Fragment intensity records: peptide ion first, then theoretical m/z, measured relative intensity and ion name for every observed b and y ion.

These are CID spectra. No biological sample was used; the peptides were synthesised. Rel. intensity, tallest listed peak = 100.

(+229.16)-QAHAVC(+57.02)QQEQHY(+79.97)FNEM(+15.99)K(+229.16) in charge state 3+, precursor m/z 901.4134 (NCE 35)
262.159 <2> <y(2) 2+>
283.666 <1> <b(3) 2+>
319.185 <4> <b(4) 2+>
358.229 <39> <b(1)>
376.276 <49> <y(1)>
429.266 <29> <b(2)>
448.734 <9> <b(6) 2+>
457.236 <7> <y(5) 2+>
512.763 <22> <b(7) 2+>
523.311 <31> <y(2)>
566.325 <56> <b(3)>
576.793 <20> <b(8) 2+>
578.751 <16> <y(6) 2+>
637.362 <60> <b(4)>
641.314 <58> <b(9) 2+>
647.280 <42> <y(7) 2+>
652.354 <30> <y(3)>
705.343 <68> <b(10) 2+>
711.310 <9> <y(8) 2+>
736.430 <100> <b(5)>
766.397 <67> <y(4)>
773.873 <82> <b(11) 2+>
775.831 <38> <y(9) 2+>
839.860 <63> <y(10) 2+>
903.890 <2> <y(11) 2+>
913.465 <55> <y(5)>
968.922 <68> <b(13) 2+>
983.905 <35> <y(12) 2+>
1024.520 <46> <b(7)>
1025.943 <48> <b(14) 2+>
1033.439 <29> <y(13) 2+>
1068.958 <16> <y(14) 2+>
1090.465 <68> <b(15) 2+>
1137.487 <30> <y(15) 2+>
1152.578 <51> <b(8)>
1156.495 <61> <y(6)>
1163.982 <33> <b(16) 2+>
1173.006 <45> <y(16) 2+>
1281.621 <52> <b(9)>
1293.554 <21> <y(7)>
1409.679 <47> <b(10)>
1421.612 <3> <y(8)>
1546.738 <3> <b(11)>
1550.655 <3> <y(9)>
1789.768 <2> <b(12)>

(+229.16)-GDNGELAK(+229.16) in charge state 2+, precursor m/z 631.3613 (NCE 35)
287.192 <10> <b(1)>
345.223 <13> <y(4) 2+>
376.276 <74> <y(1)>
402.219 <100> <b(2)>
430.756 <6> <y(6) 2+>
447.313 <45> <y(2)>
488.269 <10> <y(7) 2+>
516.262 <45> <b(3)>
560.397 <74> <y(3)>
573.283 <26> <b(4)>
689.440 <6> <y(4)>
702.326 <65> <b(5)>
746.461 <26> <y(5)>
815.410 <35> <b(6)>
860.504 <97> <y(6)>
886.447 <48> <b(7)>
975.531 <13> <y(7)>

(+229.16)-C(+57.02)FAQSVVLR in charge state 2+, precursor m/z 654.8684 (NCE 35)
288.203 <8> <y(2)>
387.271 <10> <y(3)>
390.201 <62> <b(1)>
486.340 <10> <y(4)>
537.269 <36> <b(2)>
573.372 <25> <y(5)>
608.306 <40> <b(3)>
701.430 <24> <y(6)>
736.365 <38> <b(4)>
772.468 <53> <y(7)>
823.397 <41> <b(5)>
919.536 <100> <y(8)>
922.465 <77> <b(6)>
1021.534 <95> <b(7)>
1134.618 <69> <b(8)>

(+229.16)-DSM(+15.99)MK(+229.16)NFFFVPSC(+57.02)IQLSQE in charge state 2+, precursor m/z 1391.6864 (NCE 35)
604.294 <3> <y(5)>
710.305 <1> <b(4)>
717.378 <2> <y(6)>
811.909 <8> <b(9) 2+>
861.443 <19> <b(10) 2+>
877.408 <1> <y(7)>
953.486 <2> <b(12) 2+>
1033.501 <4> <b(13) 2+>
1061.493 <59> <y(9)>
1067.563 <5> <b(5)>
1090.043 <5> <b(14) 2+>
1154.073 <27> <b(15) 2+>
1160.562 <14> <y(10)>
1181.606 <6> <b(6)>
1210.615 <21> <b(16) 2+>
1219.591 <1> <y(18) 2+>
1254.130 <5> <b(17) 2+>
1307.630 <4> <y(11)>
1318.160 <11> <b(18) 2+>
1328.674 <10> <b(7)>
1454.698 <2> <y(12)>
1475.743 <13> <b(8)>
1622.811 <32> <b(9)>
1721.880 <100> <b(10)>
1905.964 <2> <b(12)>

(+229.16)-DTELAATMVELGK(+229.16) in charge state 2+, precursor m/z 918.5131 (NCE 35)
345.197 <19> <b(1)>
376.276 <25> <y(1)>
433.297 <40> <y(2)>
446.245 <12> <b(2)>
546.381 <54> <y(3)>
574.831 <8> <y(9) 2+>
575.287 <71> <b(3)>
675.424 <52> <y(4)>
688.371 <75> <b(4)>
759.409 <100> <b(5)>
774.492 <48> <y(5)>
830.446 <81> <b(6)>
905.533 <58> <y(6)>
931.493 <29> <b(7)>
1006.580 <83> <y(7)>
1062.534 <23> <b(8)>
1077.618 <81> <y(8)>
1148.655 <77> <y(9)>
1161.602 <52> <b(9)>
1261.739 <52> <y(10)>
1290.645 <58> <b(10)>
1390.781 <12> <y(11)>
1403.729 <29> <b(11)>
1460.750 <15> <b(12)>
1491.829 <23> <y(12)>

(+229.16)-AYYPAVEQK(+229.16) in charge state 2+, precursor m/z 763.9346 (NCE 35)
301.207 <17> <b(1)>
376.276 <9> <y(1)>
450.771 <2> <y(6) 2+>
464.271 <49> <b(2)>
504.334 <22> <y(2)>
532.303 <1> <y(7) 2+>
627.334 <69> <b(3)>
633.377 <21> <y(3)>
724.387 <3> <b(4)>
732.445 <18> <y(4)>
795.424 <10> <b(5)>
803.482 <6> <y(5)>
894.492 <12> <b(6)>
900.535 <100> <y(6)>
1023.535 <16> <b(7)>
1063.599 <26> <y(7)>
1151.593 <5> <b(8)>
1226.662 <15> <y(8)>

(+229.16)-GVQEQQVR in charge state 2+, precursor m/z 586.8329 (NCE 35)
175.119 <10> <y(1)>
274.187 <5> <y(2)>
287.192 <17> <b(1)>
386.260 <53> <b(2)>
402.246 <5> <y(3)>
514.319 <70> <b(3)>
530.305 <91> <y(4)>
643.361 <100> <b(4)>
659.347 <13> <y(5)>
771.420 <46> <b(5)>
787.406 <33> <y(6)>
886.474 <13> <y(7)>
899.478 <68> <b(6)>
998.547 <46> <b(7)>

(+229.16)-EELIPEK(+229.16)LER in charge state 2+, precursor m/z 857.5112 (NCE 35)
359.213 <13> <b(1)>
417.246 <1> <y(3)>
488.255 <40> <b(2)>
500.803 <5> <y(6) 2+>
557.345 <3> <y(7) 2+>
601.339 <66> <b(3)>
613.887 <6> <y(8) 2+>
649.392 <6> <b(7) 2+>
678.408 <13> <y(9) 2+>
705.934 <6> <b(8) 2+>
714.424 <65> <b(4)>
770.455 <27> <b(9) 2+>
774.503 <30> <y(4)>
811.476 <3> <b(5)>
903.546 <2> <y(5)>
940.519 <25> <b(6)>
1000.599 <100> <y(6)>
1113.683 <22> <y(7)>
1226.767 <19> <y(8)>
1297.777 <2> <b(7)>
1355.810 <12> <y(9)>
1410.861 <2> <b(8)>
1539.903 <13> <b(9)>